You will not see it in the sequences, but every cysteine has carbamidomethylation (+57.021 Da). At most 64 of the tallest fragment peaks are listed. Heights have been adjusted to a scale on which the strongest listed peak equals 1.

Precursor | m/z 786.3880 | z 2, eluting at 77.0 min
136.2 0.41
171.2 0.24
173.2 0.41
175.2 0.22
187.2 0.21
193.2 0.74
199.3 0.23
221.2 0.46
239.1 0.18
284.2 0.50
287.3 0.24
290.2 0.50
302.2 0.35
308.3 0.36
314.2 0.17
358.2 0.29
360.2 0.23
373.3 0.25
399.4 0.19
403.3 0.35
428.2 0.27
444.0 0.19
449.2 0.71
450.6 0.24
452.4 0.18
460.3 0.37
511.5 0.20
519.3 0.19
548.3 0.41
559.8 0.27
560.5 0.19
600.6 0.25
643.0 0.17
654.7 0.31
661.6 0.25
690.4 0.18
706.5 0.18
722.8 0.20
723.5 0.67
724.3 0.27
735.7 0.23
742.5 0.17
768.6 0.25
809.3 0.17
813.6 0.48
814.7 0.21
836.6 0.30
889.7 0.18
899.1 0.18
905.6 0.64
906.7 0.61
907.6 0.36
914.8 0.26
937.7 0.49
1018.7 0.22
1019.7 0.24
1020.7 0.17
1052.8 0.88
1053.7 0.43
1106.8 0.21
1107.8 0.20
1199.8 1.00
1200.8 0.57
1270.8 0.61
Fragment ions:
175.2: y(1)+ +R
360.2: y(3)+ +GQ
560.5: y(5)+ +AE
723.5: y(6)+ +Y
836.6: y(7)+ +I
937.7: y(8)+ +T
1052.8: y(9)+ +D
1199.8: y(10)+ +F
600.6: y(10)++
1270.8: y(11)+ +A
302.2: b(3)+ +STL
373.3: b(4)+ +A
706.5: y(6)-NH3+
171.2: b(2)-H2O+
284.2: b(3)-H2O+
136.2: imm Y
724.3: y(6)+ M+1
1053.7: y(9)+ M+1
1200.8: y(10)+ M+1
Top candidate: STLAFDTIYAEGQR
Confidence in the match: high
Could also be: none in contention
Formula: C69H106N18O24
Theoretical neutral mass: 1570.7627 Da
Explained intensity: 38%
Bonds covered: 9 of 13
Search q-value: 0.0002
From protein: UvrABC system protein A (uvrA, Q46577)
Organism: Deinococcus radiodurans
Observed mass: 1570.761 Da
Order not shown by the fragments: S1-L3, A10-E11, G12-Q13

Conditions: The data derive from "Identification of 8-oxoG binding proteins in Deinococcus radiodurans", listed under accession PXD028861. Taxon: Deinococcus radiodurans R1 = ATCC 13939 = DSM 20539. Conditions of this sample: strain: R1 (ATCC 13939); material: whole-cell lysate; genotype: wild type; treatment: 8-oxoG-modified RNA bait; medium: TGY; time: harvested at OD600 0.8; extract: RNA affinity pull-down eluate. Proteins were digested with trypsin. Fragmentation = HCD. Expect fragment mass errors of up to 0.5 m/z.